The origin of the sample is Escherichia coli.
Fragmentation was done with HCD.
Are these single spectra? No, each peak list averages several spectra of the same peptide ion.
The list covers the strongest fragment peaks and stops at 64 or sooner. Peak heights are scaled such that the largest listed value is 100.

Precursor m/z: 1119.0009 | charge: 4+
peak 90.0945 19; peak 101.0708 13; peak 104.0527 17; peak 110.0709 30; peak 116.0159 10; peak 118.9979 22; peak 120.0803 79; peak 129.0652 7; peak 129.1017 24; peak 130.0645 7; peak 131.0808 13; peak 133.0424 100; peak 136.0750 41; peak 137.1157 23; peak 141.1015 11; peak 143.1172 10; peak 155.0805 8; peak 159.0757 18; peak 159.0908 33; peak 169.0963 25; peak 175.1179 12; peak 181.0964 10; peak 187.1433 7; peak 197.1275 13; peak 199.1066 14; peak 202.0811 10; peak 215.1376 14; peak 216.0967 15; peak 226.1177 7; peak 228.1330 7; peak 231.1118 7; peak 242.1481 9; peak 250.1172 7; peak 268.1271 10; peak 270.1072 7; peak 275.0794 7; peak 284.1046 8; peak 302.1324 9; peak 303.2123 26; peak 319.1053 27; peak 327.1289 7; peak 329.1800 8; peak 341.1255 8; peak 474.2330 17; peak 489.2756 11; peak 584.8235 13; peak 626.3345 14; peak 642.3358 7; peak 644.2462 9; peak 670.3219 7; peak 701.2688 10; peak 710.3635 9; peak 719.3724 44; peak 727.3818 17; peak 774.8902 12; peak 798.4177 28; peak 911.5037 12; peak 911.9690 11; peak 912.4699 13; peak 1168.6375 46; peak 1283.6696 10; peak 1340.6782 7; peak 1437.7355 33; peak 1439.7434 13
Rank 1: SAC[Carbamidomethyl]PTCGSC[Carbamidomethyl]SGMFTANSMNC[Carbamidomethyl]LTEALGLSQPGNGSLLATHADRK, probability 0.60
Interpreted peaks:
303.21	y2
489.28	y4
626.33	y5
727.38	y6
798.42	y7
911.50	y8
1168.64	y11
584.82	y11^2+
159.08	b2
319.11	b3
129.10	y1-H2O
131.08	a2
242.15	int(ALG)
302.13	int(TEA)
329.18	int(LSQ)
101.07	imm. Q
104.05	imm. M
110.07	imm. H
120.08	imm. F
133.04	imm. C(cam)